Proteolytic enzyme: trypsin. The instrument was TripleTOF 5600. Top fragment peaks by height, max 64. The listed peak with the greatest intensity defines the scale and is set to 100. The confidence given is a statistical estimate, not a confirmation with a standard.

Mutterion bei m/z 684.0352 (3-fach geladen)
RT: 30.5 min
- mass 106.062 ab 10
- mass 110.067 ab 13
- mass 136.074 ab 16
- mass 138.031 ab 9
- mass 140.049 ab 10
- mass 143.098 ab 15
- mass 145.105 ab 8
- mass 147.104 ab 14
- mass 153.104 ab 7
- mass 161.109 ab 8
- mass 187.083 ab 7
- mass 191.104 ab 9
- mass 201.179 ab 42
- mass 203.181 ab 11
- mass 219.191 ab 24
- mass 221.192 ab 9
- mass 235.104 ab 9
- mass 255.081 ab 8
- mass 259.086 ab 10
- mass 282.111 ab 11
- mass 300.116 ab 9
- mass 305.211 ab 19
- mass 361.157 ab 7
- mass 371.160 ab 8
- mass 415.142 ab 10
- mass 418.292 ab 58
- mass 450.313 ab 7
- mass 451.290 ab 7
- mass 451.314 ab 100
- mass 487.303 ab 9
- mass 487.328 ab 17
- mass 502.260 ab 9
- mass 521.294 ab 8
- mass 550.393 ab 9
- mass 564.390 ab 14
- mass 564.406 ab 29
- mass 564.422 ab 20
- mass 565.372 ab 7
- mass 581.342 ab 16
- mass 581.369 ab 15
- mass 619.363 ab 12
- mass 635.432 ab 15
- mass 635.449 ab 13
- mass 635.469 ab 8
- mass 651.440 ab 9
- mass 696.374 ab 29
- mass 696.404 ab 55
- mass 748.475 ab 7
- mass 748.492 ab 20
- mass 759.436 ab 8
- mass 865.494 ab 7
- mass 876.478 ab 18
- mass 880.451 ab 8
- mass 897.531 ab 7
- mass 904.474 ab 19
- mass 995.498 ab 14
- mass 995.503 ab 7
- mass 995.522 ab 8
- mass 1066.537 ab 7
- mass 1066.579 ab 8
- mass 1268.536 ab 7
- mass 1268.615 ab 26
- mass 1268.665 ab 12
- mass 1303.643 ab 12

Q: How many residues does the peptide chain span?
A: It has 13 residues.

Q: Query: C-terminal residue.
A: It is lysine (K).

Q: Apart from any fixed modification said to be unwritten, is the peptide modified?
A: Yes; an iTRAQ 8-plex tag on the N-terminus and an iTRAQ 8-plex tag on K13.

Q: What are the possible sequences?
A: (+304.21)-IYDPSDASDFALK(+304.21) - 99%

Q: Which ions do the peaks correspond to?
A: 136.074 = immonium Y | 300.116 = internal-DPS | 305.211 = cleaved tag | 415.142 = internal-DPSD | 418.292 = b1+ | 451.314 = y1+ | 564.406 = y2+ | 581.369 = b2+ | 635.432 = y3+ | 696.374 = b3+ | 897.531 = y5+ | 995.498 = b6+ | 1066.537 = b7+ | 1268.615 = b9+

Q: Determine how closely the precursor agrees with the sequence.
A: theoretical_mz=684.0366; error=-2.1 ppm.